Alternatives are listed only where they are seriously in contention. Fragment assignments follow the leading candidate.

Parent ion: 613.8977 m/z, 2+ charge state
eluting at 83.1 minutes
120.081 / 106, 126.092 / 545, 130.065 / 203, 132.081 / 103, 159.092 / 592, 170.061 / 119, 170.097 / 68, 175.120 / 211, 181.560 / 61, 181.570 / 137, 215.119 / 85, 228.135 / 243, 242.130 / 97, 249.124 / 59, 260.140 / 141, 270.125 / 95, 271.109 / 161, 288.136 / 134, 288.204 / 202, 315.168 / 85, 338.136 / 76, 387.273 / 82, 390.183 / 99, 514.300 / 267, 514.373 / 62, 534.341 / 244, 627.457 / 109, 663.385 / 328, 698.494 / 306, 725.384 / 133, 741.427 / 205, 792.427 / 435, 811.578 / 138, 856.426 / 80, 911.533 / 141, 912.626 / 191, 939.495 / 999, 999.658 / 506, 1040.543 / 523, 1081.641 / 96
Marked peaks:
175.120 → y_1 +R
288.204 → y_2 +L
514.373 → y_4 +LL
627.457 → y_5 +L
698.494 → y_6 +A
811.578 → y_7 +I
912.626 → y_8 +T
999.658 → y_9 +S
228.135 → b_2 +GK[Acetyl]
315.168 → b_3 +S
126.092 → imm(K(ac)-NH3)
Putative peptide: GK[Acetyl]STIALLLLR [0.95]
Molecular formula: C56H103N15O15; Monoisotopic mass: 1225.7758 Da; Matched intensity: 31%; Bonds covered: 8 of 10; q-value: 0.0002; Protein match: ATP-dependent permease MDL2, mitochondrial (MDL2, P33311); Neutral mass: 1225.781 Da; Order taken from the database: G1-K2
Another precursor seems to contribute: WTFEEFVLR [z=2] - b_2 288.136, y_3 387.273, y_4 534.341, y_5 663.385, y_6 792.427, y_7 939.495, y_8 1040.543

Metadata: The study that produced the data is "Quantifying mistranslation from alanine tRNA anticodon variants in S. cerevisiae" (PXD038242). The biological source of the sample is Saccharomyces cerevisiae. Sample conditions: material: cells; medium: medium lacking leucine and uracil. Protease used: trypsin. Acquisition details: instrument Orbitrap Eclipse, fragmentation HCD.